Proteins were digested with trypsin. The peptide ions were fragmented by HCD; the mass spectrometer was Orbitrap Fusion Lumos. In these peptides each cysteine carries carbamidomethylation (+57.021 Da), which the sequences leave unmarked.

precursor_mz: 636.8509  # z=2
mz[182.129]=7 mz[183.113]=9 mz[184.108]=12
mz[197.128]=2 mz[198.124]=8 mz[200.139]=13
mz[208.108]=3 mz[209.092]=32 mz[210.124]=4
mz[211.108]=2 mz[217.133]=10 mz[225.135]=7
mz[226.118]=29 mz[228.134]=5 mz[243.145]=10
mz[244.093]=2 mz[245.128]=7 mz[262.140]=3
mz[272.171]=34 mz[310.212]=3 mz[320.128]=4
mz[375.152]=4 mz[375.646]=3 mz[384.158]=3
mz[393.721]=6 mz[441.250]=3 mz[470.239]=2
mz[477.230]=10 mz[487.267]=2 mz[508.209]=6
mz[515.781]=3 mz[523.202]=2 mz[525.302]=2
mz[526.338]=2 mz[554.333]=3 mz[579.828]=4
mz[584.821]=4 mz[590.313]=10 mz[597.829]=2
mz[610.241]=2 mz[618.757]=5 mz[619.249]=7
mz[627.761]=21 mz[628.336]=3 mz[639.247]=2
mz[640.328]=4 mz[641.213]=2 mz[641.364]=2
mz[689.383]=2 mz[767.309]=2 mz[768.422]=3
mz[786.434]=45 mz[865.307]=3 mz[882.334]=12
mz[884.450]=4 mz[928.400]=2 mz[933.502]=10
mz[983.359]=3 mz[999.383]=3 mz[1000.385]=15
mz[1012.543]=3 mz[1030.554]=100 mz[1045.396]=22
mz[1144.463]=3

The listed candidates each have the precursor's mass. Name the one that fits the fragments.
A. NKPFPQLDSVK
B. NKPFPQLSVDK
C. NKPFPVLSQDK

Answer: C
Totals of matched b and y ions: 9 for A, 10 for B and 12 for C.

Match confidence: confident, 99%
Identified fragments: y9 (1030.554), y7 (786.434), b2-NH3 (226.118), b2 (243.145), y4 (477.230), y8 (933.502), y5 (590.313), int PF-CO (217.133), int PF (245.128), b2-H2O (225.135), y7 2+ (393.721), y10 2+ (579.828), int PVLSQD (640.328), int PFPV (441.250), int PVL (310.212), y9-H2O (1012.543), y9 2+ (515.781), y2 (262.140), int PFPVL (554.333), y7-H2O (768.422), p-NH3 2+ (628.336), int PFPVLS (641.364), y6 (689.383), int PV (197.128), b4 (487.267), b4-NH3 (470.239), int PVLSQ (525.302), int QD (244.093)